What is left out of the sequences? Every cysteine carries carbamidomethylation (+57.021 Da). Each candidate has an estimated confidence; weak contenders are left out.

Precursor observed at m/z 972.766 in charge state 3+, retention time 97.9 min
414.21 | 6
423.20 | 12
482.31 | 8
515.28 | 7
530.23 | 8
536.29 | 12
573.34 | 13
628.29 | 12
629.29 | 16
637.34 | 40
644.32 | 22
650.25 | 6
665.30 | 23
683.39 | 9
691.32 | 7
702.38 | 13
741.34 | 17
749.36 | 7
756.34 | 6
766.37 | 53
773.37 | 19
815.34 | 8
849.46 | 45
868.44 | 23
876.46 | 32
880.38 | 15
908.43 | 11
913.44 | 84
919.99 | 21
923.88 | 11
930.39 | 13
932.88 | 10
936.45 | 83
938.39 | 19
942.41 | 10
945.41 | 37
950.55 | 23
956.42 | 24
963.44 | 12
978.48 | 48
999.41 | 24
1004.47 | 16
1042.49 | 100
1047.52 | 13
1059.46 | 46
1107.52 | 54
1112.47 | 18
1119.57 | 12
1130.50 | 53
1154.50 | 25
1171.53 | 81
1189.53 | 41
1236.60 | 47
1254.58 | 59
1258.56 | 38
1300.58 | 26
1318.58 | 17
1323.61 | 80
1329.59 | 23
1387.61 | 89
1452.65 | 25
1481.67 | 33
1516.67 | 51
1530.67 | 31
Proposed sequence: SLDKAEEGDGGAQAAESEEEFETLM(+15.99)TR, 99%
Mods: oxidation on M25 | Intensity explained: 60% | Cleavages seen: 18 of 26 | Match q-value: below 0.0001 | Residues the ladder does not order: S1-A5, G8-D9, M25-R27
Peak annotations: y3 at 423.20 | y4 at 536.29 | y5 at 637.34 | y6 at 766.37 | y7 at 913.44 | y8 at 1042.49 | y9 at 1171.53 | y10 at 1300.58 | y11 at 1387.61 | y12 at 1516.67 | b5 at 515.28 | b6 at 644.32 | b7 at 773.37 | b9 at 945.41 | b11 at 1059.46 | b11++ at 530.23 | b12 at 1130.50 | b13 at 1258.56 | b14 at 1329.59 | b14++ at 665.30 | y5-CH4SO at 573.34 | y6-CH4SO at 702.38 | y6-NH3 at 749.36 | y8-CH4SO at 978.48 | y9-CH4SO at 1107.52 | y9-NH3 at 1154.50 | y11-CH4SO at 1323.61 | y12-CH4SO at 1452.65 | b7-NH3 at 756.34 | b12-H2O at 1112.47

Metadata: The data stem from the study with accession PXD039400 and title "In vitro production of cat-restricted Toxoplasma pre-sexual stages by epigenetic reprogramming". Organisms in this study: Homo sapiens and Toxoplasma gondii RH. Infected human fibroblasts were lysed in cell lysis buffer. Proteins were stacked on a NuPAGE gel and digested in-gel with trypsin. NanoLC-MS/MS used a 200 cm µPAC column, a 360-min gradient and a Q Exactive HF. Sample conditions: strain: RH AP2XII-1 mAID / AP2XI-2 mAID; material: infected human foreskin fibroblast cells; genotype: AP2XII-1 and AP2XI-2 conditional double knockdown (auxin-inducible degron); treatment: indole-3-acetic acid (AP2 depletion); time: 48 h; medium: DMEM with 10% fetal bovine serum. Cleaved with trypsin. Analysis was carried out on Q Exactive HF.